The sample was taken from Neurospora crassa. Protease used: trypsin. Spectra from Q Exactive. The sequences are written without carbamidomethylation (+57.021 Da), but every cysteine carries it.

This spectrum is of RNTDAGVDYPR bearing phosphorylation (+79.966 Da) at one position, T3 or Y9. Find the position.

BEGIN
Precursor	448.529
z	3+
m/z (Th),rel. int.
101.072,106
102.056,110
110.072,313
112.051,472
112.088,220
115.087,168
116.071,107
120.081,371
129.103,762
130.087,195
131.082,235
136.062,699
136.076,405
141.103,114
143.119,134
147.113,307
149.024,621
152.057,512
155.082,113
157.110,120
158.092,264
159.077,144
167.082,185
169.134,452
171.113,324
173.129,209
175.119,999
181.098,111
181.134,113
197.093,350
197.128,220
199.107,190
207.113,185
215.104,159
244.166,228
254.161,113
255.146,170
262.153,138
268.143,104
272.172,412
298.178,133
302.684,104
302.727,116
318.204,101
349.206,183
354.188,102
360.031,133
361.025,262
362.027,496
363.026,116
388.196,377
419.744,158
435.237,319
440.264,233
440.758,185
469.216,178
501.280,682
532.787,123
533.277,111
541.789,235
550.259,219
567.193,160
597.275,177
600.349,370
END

The modification sits at T3, so the peptide is RNT[+79.9663]DAGVDYPR. The fragment evidence, y3+ at 435.237, y4+ at 550.259 and b4+ at 567.193, agrees with T3 but not with Y9.

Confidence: 99%
Peaks accounted for: 112.088: imm R-NH3 | 136.076: imm Y | 157.110: y1-H2O+ | 158.092: y1-NH3+ | 175.119: y1+ | 254.161: y2-H2O+ | 255.146: y2-NH3+ | 272.172: y2+ | 354.188: b3-H3PO4+ | 435.237: y3+ | 469.216: b4-H3PO4+ | 550.259: y4+ | 567.193: b4+ | 597.275: b6-H3PO4+